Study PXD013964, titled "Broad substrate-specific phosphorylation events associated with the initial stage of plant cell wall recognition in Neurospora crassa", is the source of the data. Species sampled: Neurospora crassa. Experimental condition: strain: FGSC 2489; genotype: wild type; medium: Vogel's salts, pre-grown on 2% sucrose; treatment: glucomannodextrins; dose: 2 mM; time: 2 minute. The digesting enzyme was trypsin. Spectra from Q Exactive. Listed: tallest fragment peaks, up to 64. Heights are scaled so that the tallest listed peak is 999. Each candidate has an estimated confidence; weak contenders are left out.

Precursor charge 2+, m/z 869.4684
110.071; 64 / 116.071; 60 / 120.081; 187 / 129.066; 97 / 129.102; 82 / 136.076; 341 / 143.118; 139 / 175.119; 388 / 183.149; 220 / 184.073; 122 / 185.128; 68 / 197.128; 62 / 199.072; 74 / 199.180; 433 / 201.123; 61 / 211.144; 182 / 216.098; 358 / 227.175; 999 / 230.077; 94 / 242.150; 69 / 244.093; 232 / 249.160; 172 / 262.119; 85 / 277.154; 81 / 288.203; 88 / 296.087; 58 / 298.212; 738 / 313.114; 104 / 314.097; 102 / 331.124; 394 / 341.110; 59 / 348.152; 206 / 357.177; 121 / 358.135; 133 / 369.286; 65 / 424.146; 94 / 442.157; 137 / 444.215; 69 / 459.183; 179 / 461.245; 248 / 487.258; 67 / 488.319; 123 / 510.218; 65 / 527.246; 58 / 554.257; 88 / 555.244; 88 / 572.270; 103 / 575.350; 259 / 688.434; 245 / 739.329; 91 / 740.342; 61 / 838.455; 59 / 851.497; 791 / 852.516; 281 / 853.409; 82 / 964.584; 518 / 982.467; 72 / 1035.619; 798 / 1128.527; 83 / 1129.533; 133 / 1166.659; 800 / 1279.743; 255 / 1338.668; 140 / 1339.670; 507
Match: TNDQLMAIYLSSLIR
Certainty: near certain
Modifications: none; Formula: C76H128N20O24S; Calculated monoisotopic mass: 1736.9131 Da; Precursor error: +5.3 ppm; Backbone bonds with an ion: 12 of 14; Source protein: 26S proteasome regulatory subunit rpn-8 (rpn-8, Q8WZY4); Position in protein: 274-288; Protein's organism: Neurospora crassa; Neutral mass: 1736.922 Da; Stretches of unproven order: T1-N2, S12-L13
Identified fragments:
227.175 → internal-LI
1166.659 → y10
1035.619 → y9
851.497 → y7
964.584 → y8
199.180 → internal-LI-CO
331.124 → b3
175.119 → y1
216.098 → b2
136.076 → Imm-Y
575.350 → y5
1279.743 → y11
688.434 → y6
244.093 → internal-DQ
459.183 → b4
249.160 → internal-IY-CO
442.157 → b4-NH3
358.135 → internal-NDQ
488.319 → y4
357.177 → internal-DQL
313.114 → b3-H2O
572.270 → b5
314.097 → b3-NH3
230.077 → internal-ND
288.203 → y2
555.244 → b5-NH3
554.257 → b5-H2O
277.154 → internal-IY
199.072 → b2-NH3
242.150 → internal-QL
185.128 → internal-AI
201.123 → internal-LS